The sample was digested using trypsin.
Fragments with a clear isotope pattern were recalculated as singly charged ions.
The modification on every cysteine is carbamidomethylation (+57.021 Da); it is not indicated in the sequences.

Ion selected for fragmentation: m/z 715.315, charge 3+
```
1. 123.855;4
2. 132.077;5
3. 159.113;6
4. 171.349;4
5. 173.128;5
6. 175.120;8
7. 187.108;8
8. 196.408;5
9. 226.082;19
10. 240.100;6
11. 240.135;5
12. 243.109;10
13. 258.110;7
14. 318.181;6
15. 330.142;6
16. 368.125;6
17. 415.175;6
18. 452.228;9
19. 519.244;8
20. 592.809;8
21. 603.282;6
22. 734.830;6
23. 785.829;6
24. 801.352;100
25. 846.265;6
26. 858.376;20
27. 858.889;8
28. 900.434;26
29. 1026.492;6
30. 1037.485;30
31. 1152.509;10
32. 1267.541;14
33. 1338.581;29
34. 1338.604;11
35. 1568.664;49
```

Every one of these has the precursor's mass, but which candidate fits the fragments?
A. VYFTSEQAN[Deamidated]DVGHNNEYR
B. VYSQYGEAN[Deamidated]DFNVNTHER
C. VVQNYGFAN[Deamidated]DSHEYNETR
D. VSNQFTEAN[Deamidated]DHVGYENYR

D; VSNQFTEAN[Deamidated]DHVGYENYR. Matched b and y ion counts: 1 for A, 1 for B, 2 for C and 12 for D.

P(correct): 98%
Assigned peaks:
a2 159.113
y1 175.120
b2 187.108
int(NQ) 243.109
int(SNQ) 330.142
y3 452.228
y8^2+ 519.244
y6 801.352
y14^2+ 858.376
y7 900.434
y8 1037.485
y9 1152.509
y10 1267.541
y11 1338.581
y13 1568.664